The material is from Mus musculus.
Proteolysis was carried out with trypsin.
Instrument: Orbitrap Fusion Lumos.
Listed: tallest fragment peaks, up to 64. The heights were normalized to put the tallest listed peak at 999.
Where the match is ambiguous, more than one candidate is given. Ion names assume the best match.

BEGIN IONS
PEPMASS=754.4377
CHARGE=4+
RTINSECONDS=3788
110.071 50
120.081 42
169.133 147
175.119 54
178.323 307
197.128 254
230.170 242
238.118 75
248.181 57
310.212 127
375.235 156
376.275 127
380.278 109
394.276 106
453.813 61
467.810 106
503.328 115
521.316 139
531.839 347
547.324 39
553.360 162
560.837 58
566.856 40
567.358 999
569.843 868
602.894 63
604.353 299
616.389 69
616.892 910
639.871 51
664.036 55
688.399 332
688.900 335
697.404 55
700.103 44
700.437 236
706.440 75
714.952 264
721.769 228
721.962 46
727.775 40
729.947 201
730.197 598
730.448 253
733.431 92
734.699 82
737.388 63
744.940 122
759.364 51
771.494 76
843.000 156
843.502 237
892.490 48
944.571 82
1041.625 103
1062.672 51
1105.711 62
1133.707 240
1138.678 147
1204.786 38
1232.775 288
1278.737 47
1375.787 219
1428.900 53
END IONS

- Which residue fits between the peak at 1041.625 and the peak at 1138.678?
  The distance between the peaks is 97.053, which fits the residue mass of proline (P), 97.053.

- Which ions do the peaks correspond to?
    175.119 y1
  375.235 y3
  944.571 y6
  1041.625 y7
  521.316 y7^2
  1138.678 y8
  569.843 y8^2
  737.388 y11^2
  394.276 b3^2
  467.810 b4^2
  503.328 b5^2
  1062.672 b6
  531.839 b6^2
  1133.707 b7
  567.358 b7^2
  1232.775 b8
  616.892 b8^2
  1428.900 b10
  714.952 b10^2
  771.494 b11^2
  560.837 y8-H2O^2
  604.353 y9-H3PO4^2
  1278.737 y10-H3PO4
  639.871 y10-H3PO4^2
  1375.787 y11-H3PO4
  688.399 y11-H3PO4^2
  744.940 y12-H3PO4^2
  843.000 y14-H3PO4^2
  706.440 b10-NH3^2
  1105.711 a7
  1204.786 a8
  729.947 p-H3PO4^4
  169.133 internal-VP-CO
  197.128 internal-VP
  310.212 internal-PVL
  120.081 Imm-F
  230.170 intact tag
  688.900 y11-H3PO4^2 13C
  730.197 p-H3PO4^4 13C
  730.448 p-H3PO4^4 13C2
  843.502 y14-H3PO4^2 13C

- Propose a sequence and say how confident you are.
  [+229.1629]-K[+229.1629]TVFAGAVPVLPAS[+79.9663]PPPK[+229.1629]DSLR, 0.99

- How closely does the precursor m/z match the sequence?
  Calc. m/z 754.4407, error -4.0 ppm.

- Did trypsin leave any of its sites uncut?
  Missed sites: 2, after K1 and K18.

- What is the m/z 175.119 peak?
  The annotation at m/z 175.119 is y1, which stands for the last residue (R), charge 1+.

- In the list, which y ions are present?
  y1, y3, y6, y7, y8 and y11.